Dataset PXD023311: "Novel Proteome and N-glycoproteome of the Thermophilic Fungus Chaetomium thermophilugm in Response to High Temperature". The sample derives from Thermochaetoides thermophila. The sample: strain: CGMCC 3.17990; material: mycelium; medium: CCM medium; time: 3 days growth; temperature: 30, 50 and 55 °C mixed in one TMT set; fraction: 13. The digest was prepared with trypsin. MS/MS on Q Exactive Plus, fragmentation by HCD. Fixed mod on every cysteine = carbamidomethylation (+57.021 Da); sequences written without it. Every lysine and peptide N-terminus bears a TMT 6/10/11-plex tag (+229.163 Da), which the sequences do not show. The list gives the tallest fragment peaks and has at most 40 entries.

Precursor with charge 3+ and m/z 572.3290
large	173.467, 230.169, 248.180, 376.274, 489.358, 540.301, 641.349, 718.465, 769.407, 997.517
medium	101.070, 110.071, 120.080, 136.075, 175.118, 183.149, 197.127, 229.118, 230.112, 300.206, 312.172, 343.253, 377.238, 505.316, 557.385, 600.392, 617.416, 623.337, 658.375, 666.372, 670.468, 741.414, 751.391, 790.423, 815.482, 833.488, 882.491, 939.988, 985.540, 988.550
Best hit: FYTQLDTQIK
Reliability: 99%
Calculated mass: 1713.9707 Da
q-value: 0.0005
Neutral mass: 1713.965 Da
Order not shown by the fragments: none
Peak annotations: 376.27 [y1], 489.36 [y2], 617.42 [y3], 718.47 [y4], 833.49 [y5], 377.24 [b1], 540.30 [b2], 641.35 [b3], 769.41 [b4], 882.49 [b5], 997.52 [b6], 600.39 [y3-NH3], 815.48 [y5-H2O], 623.34 [b3-H2O], 751.39 [b4-H2O], 741.41 [a4], 229.12 [internal LD], 230.11 [internal TQ], 101.07 [immonium Q], 120.08 [immonium F], 136.08 [immonium Y], 230.17 [whole tag]